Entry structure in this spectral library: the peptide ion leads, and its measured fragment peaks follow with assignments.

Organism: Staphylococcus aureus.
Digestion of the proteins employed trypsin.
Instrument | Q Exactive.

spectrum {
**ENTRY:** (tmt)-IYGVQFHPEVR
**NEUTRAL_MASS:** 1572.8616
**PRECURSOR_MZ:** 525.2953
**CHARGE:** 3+
#m/z  rel. int.  annotation
110.072  999  H immonium
500.283  900  y4
563.339  630  b3
790.465  480  b5
274.187  454  y2
662.407  453  b4
120.081  345  F immonium
637.341  253  y5
175.119  202  y1
101.071  189  Q immonium
343.254  176  b1
634.413  155  a4
784.410  143  y6
1011.628  134
483.256  129  y4-NH3
230.170  119  cleaved tag
937.534  119  b6
227.102  116  int PE
315.259  78  a1
762.471  75  a5
679.434  68
909.539  68  a6
257.161  68  y2-NH3
285.134  56  int FH
257.139  55  int FH-CO
136.076  51  Y immonium
912.468  50  y7
403.230  50  y3
158.092  46  y1-NH3
326.171  44  int PEV
892.512  42
199.108  37  int PE-CO
619.331  35  y5-H2O
235.119  34  int HP
895.440  33  y7-NH3
346.151  28
1231.622  26  y10
142.098  25
1068.558  25  y9
268.108  23
166.061  21
116.071  20
112.087  19  R-NH3 immonium
115.087  18
482.272  18  y4-H2O
343.198  17
1074.594  17  b7
920.507  17  b6-NH3
478.322  17  a2
661.410  16
440.250  16
620.314  16  y5-NH3
535.344  16  a3
562.334  15
1046.598  15  a7
214.155  15
465.245  15
368.193  14
789.464  13
602.304  13
221.092  12  int YG
368.171  12
413.191  12  int QFH
794.393  11
}
How sure: 0.99

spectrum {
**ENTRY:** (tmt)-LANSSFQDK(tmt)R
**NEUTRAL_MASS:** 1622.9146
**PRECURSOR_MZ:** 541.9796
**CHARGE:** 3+
#m/z  rel. int.  annotation
1082.661  999
532.377  491  y2
230.170  355  cleaved tag
120.081  145  F immonium
1092.552  126  b8
1465.795  118
1281.675  114  y9
175.119  106  y1
1403.789  103
924.535  96
690.435  76
528.335  75  b3
343.254  72  b1
615.366  68  b4
414.291  63  b2
376.276  59
1394.759  47
853.499  44
315.259  44  a1
630.377  43  y3-NH3
393.233  43
684.388  42  b5-H2O
597.356  39  b4-H2O
1448.773  39
587.371  39  a4
1309.671  39
1210.639  38  y8
515.351  38  y2-NH3
594.309  36
758.435  32  y4-NH3
849.466  31  b6
374.251  31
674.403  28
1605.912  28
741.410  27
365.239  26
647.404  25  y3
112.087  25  R-NH3 immonium
1315.684  25
1096.594  24  y7
1307.671  24
603.403  24
1313.691  23
707.393  23
188.160  23
101.071  23  Q immonium
821.471  20  a6
173.149  19
977.525  19  b7
489.359  19
158.092  18  y1-NH3
1009.564  18  y6
472.345  17
922.530  17  y5
480.265  16
1193.614  15  y8-NH3
186.153  15
905.504  15  y5-NH3
775.463  14  y4
266.190  14
679.399  14
1593.911  13
157.133  12
175.156  12
}
How sure: 0.99

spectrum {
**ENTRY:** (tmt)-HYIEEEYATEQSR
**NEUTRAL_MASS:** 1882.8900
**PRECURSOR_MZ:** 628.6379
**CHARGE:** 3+
#m/z  rel. int.  annotation
136.076  999  Y immonium
530.293  969  b2
367.229  713  b1
691.337  564  y6
772.419  544  b4
620.300  535  y5
643.376  464  b3
901.461  428  b5
854.400  371  y7
615.382  330  a3
102.055  315  E immonium
1030.504  309  b6
519.252  197  y4
390.210  192  y3
1256.723  181
502.297  151  a2
241.082  148  int EE-H2O
230.170  147  cleaved tag
175.119  142  y1
259.092  136  int EE
983.443  133  y8
339.234  86  a1
231.098  86  int TE
1112.486  83  y9
262.151  74  y2
873.466  72  a5
673.326  70  y6-H2O
373.183  62  y3-NH3
965.433  61  y8-H2O
1241.528  61  y10
207.113  60  int YA-CO
1002.509  58  a6
158.092  54  y1-NH3
213.087  48  int TE-H2O
1012.495  46  b6-H2O
119.049  44
388.135  43  int EEE
101.072  42  Q immonium
245.124  41  y2-NH3
352.114  41
836.390  40  y7-H2O
370.124  40  int EEE-H2O
247.108  39
249.160  38
744.425  37  a4
355.172  37
235.108  36  int YA
265.118  35
1001.478  35
1094.475  33  y9-H2O
1223.517  31  y10-H2O
203.103  30  int TE-CO
883.451  29  b5-H2O
603.273  29  y5-NH3
359.157  28  int TEQ
576.274  28
602.290  28  y5-H2O
258.108  27  int EQ
112.087  26  R-NH3 immonium
243.134  26  int IE
173.092  25  int AT
284.124  24
195.077  24
155.082  24  int AT-H2O
}
How sure: 0.99

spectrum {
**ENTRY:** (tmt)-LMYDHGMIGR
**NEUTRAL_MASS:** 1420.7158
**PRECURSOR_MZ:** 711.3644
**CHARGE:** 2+
#m/z  rel. int.  annotation
670.344  999  y6
946.464  598  b6
752.384  581  b4
230.170  435  cleaved tag
889.443  240  b5
343.254  234  b1
1079.475  166  y9
110.071  164  H immonium
175.119  153  y1
474.294  144  b2
1077.505  139  b7
315.259  138  a1
1263.594  136
948.435  88  y8
533.286  78  y5
1192.559  77
861.448  74  a5
653.318  67  y6-NH3
637.358  66  b3
1403.708  58
785.371  53  y7
525.258  51
326.128  51  int HGM
232.140  50  y2
195.087  46  int HG
1246.574  45
439.212  45  int HGMI
158.092  43  y1-NH3
112.087  42  R-NH3 immonium
464.730  42  b6-H2O(2+)
610.312  40
345.224  38  y3
604.218  35
188.159  35
215.114  35  y2-NH3
1249.583  33
248.180  31
680.400  31
654.384  30
1049.509  30  a7
609.363  30  a3
376.275  29
446.299  28  a2
136.076  27  Y immonium
459.738  27
735.257  26
328.198  26  y3-NH3
308.117  24
186.153  23
595.798  22  b8(2+)
113.071  22
848.342  22
172.108  21
173.149  21
516.257  20  y5-NH3
581.800  20
768.345  20  y7-NH3
476.264  20  y4
681.349  19
436.220  18  b5-H2O(2+)
513.259  18
1190.588  17  b8
175.156  17
411.217  16
}
How sure: 0.99

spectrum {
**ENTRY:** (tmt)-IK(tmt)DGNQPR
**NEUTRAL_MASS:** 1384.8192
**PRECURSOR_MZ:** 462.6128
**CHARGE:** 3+
#m/z  rel. int.  annotation
571.294  999  y5
230.170  696  cleaved tag
815.538  643  b3
1227.699  612
986.602  557  b5
255.145  474  y2-NH3
1086.666  397  a6
1114.661  370  b6
1003.628  322
923.553  273
1043.579  246  y7
1071.572  229
175.119  222  y1
272.171  217  y2
958.607  215  a5
1156.662  197
1077.588  183
872.560  173  b4
1075.594  164
1069.573  161
158.092  152  y1-NH3
112.087  150  R-NH3 immonium
441.586  140
685.500  126
315.259  121  a1
1210.673  121
700.511  120  b2
140.082  120
101.071  120  Q immonium
686.320  112  y6
528.334  111
1097.636  110  b6-NH3
657.412  107
136.076  88
115.087  88
376.275  85
212.139  83
889.587  78
743.553  77
188.159  65
110.071  63
173.149  57
901.551  55
497.247  54  y4-NH3
473.293  54  int K(tmt)D
941.581  51
407.771  51
672.516  48  a2
691.397  47
886.449  46
116.071  44
956.534  44
1052.548  43
1287.707  43
999.535  42
383.205  42  y3-NH3
400.230  42  y3
102.055  41
493.304  41
1258.701  40
186.153  40
1058.568  39
113.071  37
1132.670  37
}
How sure: 0.99